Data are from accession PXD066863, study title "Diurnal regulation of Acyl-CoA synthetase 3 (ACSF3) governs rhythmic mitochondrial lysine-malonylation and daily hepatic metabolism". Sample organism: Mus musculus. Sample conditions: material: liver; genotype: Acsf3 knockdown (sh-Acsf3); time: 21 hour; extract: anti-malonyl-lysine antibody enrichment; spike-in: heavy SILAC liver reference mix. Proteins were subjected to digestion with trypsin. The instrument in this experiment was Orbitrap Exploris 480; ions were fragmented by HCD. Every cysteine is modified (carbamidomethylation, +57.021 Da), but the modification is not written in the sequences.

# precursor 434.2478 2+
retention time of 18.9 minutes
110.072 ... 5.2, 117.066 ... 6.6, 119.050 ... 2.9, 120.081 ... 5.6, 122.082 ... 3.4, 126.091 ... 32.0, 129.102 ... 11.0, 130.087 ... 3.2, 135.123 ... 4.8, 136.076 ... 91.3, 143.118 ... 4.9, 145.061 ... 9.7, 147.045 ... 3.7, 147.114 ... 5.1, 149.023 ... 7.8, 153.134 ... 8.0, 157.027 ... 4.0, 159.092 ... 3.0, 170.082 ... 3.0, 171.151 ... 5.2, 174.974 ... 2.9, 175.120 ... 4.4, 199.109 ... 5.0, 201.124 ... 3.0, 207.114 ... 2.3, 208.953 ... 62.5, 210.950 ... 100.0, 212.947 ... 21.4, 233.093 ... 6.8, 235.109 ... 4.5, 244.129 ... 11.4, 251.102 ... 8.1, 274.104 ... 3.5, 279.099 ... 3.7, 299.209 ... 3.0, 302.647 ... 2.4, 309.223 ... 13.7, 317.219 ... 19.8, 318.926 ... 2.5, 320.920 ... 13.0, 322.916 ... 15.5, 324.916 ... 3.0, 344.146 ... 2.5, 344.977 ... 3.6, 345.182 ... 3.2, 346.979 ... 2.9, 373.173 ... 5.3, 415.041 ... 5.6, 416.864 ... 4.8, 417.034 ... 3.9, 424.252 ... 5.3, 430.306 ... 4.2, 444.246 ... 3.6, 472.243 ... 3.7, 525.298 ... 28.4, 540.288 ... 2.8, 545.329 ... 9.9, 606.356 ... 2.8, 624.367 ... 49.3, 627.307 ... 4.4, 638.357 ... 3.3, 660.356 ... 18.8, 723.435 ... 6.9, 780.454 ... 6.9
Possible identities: {"SGVVTDGVK(+6.02)": "high"}
Mods: a heavy SILAC label on K9 | Elemental formula: C30[13C]6H64N10O14 | Calculated monoisotopic mass: 866.4805 Da | Intensity explained: 23% | Bonds covered: 7 of 8 | Order not fixed by the main ion series: G7-V8
Ions assigned: 153.134 y(1), 309.223 y(3), 424.252 y(4), 525.298 y(5), 624.367 y(6), 723.435 y(7), 780.454 y(8), 145.061 b(2), 244.129 b(3), 444.246 b(5), 135.123 y(1)-18, 606.356 y(6)-18, 117.066 a(2), 274.104 int TDG, 373.173 int VTDG